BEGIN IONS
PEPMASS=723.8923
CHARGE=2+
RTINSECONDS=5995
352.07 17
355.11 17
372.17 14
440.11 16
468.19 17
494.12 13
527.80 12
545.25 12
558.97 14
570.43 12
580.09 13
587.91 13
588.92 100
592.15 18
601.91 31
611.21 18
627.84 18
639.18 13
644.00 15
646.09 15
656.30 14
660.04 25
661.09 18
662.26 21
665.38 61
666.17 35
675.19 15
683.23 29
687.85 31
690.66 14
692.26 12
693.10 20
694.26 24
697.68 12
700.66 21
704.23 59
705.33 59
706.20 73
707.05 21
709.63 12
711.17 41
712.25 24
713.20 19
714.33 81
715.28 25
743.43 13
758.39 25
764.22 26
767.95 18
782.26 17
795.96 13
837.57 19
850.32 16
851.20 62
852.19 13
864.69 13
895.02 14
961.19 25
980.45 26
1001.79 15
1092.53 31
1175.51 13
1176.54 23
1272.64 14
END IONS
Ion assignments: 764.22 = y6, 851.20 = y7 +S, 1092.53 = y9 +LQ, 355.11 = b3 +LLQ, 468.19 = b4 +L, 683.23 = b6 +QS, 782.26 = b7 +V, 1272.64 = b11, 440.11 = a4, 665.38 = y5 or b6-H2O, 852.19 = y7 iso1
Top candidate: LLQLQSVMDMIR, confident
Modifications: none
Chemical formula: C62H111N17O18S2
Calculated mass: 1445.7734 Da
Intensity explained: 19%
Bonds covered: 6 of 11
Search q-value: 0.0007
Measured neutral mass: 1445.770 Da
Order taken from the database: L1-Q3, M8-I11

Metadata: The sample was sourced from Pieris rapae rapae. Recorded for this sample: health: wild-caught adult male. Enzyme used for proteolysis: trypsin. Instrument used: Orbitrap Fusion Lumos. Fragmentation used: CID. MS2 resolution: low (0.5 m/z tolerance).